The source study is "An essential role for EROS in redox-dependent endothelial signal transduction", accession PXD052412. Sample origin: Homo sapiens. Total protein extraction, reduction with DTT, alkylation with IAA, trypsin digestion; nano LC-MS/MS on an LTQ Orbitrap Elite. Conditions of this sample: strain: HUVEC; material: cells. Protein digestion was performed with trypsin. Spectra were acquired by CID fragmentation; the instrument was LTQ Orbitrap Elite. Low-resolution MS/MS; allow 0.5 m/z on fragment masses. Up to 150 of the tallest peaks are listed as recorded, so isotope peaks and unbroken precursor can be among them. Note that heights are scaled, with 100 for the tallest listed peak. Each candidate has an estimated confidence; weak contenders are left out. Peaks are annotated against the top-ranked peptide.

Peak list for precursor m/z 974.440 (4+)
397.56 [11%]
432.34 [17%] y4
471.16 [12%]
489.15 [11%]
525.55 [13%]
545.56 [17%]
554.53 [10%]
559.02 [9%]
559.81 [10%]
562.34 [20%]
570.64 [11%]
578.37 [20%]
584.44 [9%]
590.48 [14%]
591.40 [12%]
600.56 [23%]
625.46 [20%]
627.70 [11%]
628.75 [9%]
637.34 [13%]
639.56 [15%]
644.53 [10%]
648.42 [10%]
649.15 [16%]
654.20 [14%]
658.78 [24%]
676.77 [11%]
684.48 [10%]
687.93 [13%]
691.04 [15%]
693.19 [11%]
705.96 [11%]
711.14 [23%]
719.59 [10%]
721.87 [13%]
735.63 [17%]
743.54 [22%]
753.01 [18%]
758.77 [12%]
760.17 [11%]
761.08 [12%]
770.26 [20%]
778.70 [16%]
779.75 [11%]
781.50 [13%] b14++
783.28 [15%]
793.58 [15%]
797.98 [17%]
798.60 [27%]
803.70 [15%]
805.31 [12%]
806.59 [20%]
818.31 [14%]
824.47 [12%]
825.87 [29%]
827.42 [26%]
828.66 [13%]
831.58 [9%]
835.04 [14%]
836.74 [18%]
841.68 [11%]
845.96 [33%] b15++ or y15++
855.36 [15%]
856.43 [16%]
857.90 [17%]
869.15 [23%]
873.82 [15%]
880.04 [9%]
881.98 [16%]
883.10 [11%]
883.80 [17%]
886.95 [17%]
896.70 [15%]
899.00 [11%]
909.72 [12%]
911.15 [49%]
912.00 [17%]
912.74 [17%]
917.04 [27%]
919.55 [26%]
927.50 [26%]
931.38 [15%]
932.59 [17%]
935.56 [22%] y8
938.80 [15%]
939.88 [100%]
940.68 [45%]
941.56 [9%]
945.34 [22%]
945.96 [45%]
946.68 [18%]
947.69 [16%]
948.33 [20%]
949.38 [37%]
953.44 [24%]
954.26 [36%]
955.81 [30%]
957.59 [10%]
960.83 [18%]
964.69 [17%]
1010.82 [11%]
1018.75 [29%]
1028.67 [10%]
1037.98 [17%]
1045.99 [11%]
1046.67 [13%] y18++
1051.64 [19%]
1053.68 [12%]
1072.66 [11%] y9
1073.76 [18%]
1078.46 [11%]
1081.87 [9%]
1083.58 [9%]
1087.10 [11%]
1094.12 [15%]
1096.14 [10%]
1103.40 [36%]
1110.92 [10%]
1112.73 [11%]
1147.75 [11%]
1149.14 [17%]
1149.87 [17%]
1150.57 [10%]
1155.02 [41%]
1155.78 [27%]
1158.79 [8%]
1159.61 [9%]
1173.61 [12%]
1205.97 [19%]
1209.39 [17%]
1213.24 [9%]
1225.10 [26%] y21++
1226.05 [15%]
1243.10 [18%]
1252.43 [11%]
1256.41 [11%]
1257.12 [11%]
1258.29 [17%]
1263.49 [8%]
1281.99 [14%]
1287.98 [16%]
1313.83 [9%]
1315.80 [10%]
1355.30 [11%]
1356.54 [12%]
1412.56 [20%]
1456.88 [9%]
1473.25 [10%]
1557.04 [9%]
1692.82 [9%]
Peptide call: RDDSNESDVVESLDEIYHTGTFAQ(deam)IHEMQDLGDK
Assignment confidence: very weak
Alternatives: RDDSNESDVVESLDEIYHTGTFAQIHEMQDLGDK with an M+1 precursor, very weak; RDDSNESDVVESLDEIYHTGTFAQIHEMQ(deam)DLGDK, very weak
Observed mass: 3893.731 Da